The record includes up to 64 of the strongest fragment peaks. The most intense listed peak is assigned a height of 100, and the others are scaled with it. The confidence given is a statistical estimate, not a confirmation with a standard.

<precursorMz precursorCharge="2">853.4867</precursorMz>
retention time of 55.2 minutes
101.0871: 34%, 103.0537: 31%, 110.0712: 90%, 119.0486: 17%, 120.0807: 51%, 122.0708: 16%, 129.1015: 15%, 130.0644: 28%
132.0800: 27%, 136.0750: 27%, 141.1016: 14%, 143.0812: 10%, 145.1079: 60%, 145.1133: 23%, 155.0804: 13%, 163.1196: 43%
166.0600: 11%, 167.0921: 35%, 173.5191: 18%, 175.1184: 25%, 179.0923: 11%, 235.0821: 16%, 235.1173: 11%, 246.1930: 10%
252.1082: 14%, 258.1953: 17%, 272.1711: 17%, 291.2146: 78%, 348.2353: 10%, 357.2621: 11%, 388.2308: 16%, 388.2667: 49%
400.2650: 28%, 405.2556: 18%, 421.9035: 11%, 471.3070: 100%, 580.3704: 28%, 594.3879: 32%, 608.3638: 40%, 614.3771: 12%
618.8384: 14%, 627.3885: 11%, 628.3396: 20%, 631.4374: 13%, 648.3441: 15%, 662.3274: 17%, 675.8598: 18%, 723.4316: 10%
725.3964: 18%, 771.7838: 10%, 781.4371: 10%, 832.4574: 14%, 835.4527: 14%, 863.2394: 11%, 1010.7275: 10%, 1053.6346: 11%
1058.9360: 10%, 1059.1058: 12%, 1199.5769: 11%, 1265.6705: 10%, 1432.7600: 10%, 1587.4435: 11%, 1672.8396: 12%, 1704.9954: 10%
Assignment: [iTRAQ4plex]-LVNHFVEEFK[iTRAQ4plex]R [0.99]
Mods: an iTRAQ 4-plex tag on the N-terminus and an iTRAQ 4-plex tag on K10
Molecular formula: C74[13C]6H124N20[15N]2O19
Error: +2.0 ppm
Explained intensity: 30%
Source protein: Heat shock 70 kDa protein 1A (HSPA1A, P0DMV8)
Protein's organism: Homo sapiens
Measured neutral mass: 1704.959 Da
Residues whose order the peaks leave open: F5-E7, F9-K10
Explained peaks:
101.0871: 34% <?>, 103.0537: 31% <?>, 110.0712: 90% <imm. H>, 119.0486: 17% <?>, 120.0807: 51% <imm. F>, 122.0708: 16% <?>, 129.1015: 15% <?>, 130.0644: 28% <?>
132.0800: 27% <?>, 136.0750: 27% <?>, 141.1016: 14% <?>, 143.0812: 10% <?>, 145.1079: 60% <?>, 145.1133: 23% <?>, 155.0804: 13% <?>, 163.1196: 43% <?>
166.0600: 11% <?>, 167.0921: 35% <?>, 173.5191: 18% <?>, 175.1184: 25% <y1+>, 179.0923: 11% <?>, 235.0821: 16% <?>, 235.1173: 11% <?>, 246.1930: 10% <?>
252.1082: 14% <?>, 258.1953: 17% <b1+>, 272.1711: 17% <?>, 291.2146: 78% <?>, 348.2353: 10% <?>, 357.2621: 11% <b2+>, 388.2308: 16% <?>, 388.2667: 49% <?>
400.2650: 28% <?>, 405.2556: 18% <?>, 421.9035: 11% <?>, 471.3070: 100% <b3+>, 580.3704: 28% <a4+>, 594.3879: 32% <y3+>, 608.3638: 40% <b4+>, 614.3771: 12% <?>
618.8384: 14% <?>, 627.3885: 11% <?>, 628.3396: 20% <?>, 631.4374: 13% <?>, 648.3441: 15% <?>, 662.3274: 17% <?>, 675.8598: 18% <?>, 723.4316: 10% <y4+>
725.3964: 18% <?>, 771.7838: 10% <?>, 781.4371: 10% <?>, 832.4574: 14% <?>, 835.4527: 14% <y5-NH3+>, 863.2394: 11% <?>, 1010.7275: 10% <?>, 1053.6346: 11% <?>
1058.9360: 10% <?>, 1059.1058: 12% <?>, 1199.5769: 11% <?>, 1265.6705: 10% <?>, 1432.7600: 10% <?>, 1587.4435: 11% <?>, 1672.8396: 12% <?>, 1704.9954: 10% <?>

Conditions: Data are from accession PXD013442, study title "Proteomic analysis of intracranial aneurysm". The sample material stems from Homo sapiens. Experimental condition: material: brain vessel tissue; groups in itraq mix: control and three intracranial aneurysm subgroups (pooled). Proteins were digested with trypsin. Spectra were recorded on LTQ Orbitrap using HCD fragmentation.